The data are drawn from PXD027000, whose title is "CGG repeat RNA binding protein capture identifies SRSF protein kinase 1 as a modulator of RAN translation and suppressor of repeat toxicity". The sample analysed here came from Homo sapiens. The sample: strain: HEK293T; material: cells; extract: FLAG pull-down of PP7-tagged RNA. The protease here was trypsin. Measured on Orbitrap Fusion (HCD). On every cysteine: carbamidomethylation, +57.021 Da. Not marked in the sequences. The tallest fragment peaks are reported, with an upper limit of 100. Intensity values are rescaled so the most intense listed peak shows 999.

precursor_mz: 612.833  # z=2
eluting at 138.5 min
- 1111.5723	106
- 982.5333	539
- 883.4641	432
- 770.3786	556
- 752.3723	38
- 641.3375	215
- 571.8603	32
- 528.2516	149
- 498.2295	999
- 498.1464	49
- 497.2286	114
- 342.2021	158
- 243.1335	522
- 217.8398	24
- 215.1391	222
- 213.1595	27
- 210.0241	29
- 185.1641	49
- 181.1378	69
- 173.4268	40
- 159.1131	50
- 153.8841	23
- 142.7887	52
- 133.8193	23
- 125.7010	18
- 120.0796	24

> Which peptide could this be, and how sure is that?
IEVIEIMTDR[+6.0201] (prob. 0.99)

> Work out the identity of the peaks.
181.1378	y1
528.2516	y4
641.3375	y5
770.3786	y6
883.4641	y7
982.5333	y8
1111.5723	y9
243.1335	b2
342.2021	b3
752.3723	y6-H2O
215.1391	a2
185.1641	internal-VI-CO
213.1595	internal-VI